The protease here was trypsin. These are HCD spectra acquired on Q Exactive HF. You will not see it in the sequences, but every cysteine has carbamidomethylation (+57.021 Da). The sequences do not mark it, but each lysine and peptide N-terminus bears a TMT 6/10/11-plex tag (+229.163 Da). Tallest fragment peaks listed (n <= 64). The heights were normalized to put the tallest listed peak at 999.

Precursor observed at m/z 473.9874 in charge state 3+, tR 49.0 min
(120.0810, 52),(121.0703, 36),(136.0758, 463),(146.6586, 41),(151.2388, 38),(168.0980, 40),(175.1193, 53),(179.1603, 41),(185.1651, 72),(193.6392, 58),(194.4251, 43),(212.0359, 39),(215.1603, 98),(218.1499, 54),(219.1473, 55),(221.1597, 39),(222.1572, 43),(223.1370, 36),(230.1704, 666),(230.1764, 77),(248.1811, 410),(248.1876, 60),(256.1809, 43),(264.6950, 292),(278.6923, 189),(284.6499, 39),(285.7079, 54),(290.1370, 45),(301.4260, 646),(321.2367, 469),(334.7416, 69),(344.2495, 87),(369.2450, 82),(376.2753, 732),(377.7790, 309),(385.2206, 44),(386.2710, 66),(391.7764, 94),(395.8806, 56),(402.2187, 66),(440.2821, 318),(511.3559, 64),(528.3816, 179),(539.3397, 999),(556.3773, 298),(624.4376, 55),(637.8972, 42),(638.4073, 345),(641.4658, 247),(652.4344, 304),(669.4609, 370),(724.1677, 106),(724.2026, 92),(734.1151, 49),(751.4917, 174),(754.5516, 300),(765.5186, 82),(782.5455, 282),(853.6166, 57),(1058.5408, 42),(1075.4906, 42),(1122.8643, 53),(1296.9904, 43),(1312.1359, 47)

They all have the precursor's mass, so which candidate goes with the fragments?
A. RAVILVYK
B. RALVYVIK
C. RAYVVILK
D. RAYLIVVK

A. Matches (b and y ions) = 11 for A, 5 for B, 3 for C and 4 for D.

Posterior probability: 99%
Labelled peaks:
| m/z | ion |
|---|---|
| 136.0758 | imm. Y |
| 193.6392 | b1^2+ |
| 230.1704 | cleaved tag |
| 278.6923 | b3^2+ |
| 376.2753 | y1 |
| 386.2710 | b1 |
| 391.7764 | b5^2+ |
| 440.2821 | b2-NH3 |
| 528.3816 | a3 |
| 539.3397 | y2 |
| 556.3773 | b3 |
| 638.4073 | y3 |
| 641.4658 | a4 |
| 652.4344 | b4-NH3 |
| 669.4609 | b4 |
| 751.4917 | y4 |
| 754.5516 | a5 |
| 765.5186 | b5-NH3 |
| 782.5455 | b5 |